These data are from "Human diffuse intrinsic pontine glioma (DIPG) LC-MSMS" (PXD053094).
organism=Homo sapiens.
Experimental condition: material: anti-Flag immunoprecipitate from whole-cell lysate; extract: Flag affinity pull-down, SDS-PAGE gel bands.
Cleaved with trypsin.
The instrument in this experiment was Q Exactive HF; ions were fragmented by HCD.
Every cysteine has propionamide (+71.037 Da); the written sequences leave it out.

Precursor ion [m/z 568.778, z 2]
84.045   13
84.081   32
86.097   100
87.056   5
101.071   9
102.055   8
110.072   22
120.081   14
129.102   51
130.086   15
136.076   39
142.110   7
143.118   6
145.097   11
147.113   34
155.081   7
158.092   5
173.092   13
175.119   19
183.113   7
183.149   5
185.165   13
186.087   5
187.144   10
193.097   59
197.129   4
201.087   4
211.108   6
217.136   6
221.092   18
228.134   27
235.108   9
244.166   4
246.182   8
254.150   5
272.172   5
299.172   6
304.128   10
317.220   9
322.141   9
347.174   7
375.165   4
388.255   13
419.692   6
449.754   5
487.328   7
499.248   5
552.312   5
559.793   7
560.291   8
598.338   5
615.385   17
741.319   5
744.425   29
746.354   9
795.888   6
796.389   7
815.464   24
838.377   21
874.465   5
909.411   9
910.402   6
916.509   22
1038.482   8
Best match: LNAPENGYMK
Estimated confidence: strong, 90%
Mods: none
Chemical formula: C49H77N13O16S
Protein match: Sushi repeat-containing protein SRPX (SRPX, P78539)
Species: Homo sapiens
Precursor neutral mass: 1135.541 Da
Residues whose order the peaks leave open: L1-N2, E5-M9
Annotated peaks:
y1	147.11
y6	741.32
y7	838.38
y7++	419.69
y8	909.41
b2	228.13
b3	299.17
y1-H2O	129.10
y1-NH3	130.09
b2-NH3	211.11
immonium E-H2O	84.05
immonium K-NH3	84.08
immonium L/I	86.10
immonium N	87.06
immonium E	102.06
immonium Y	136.08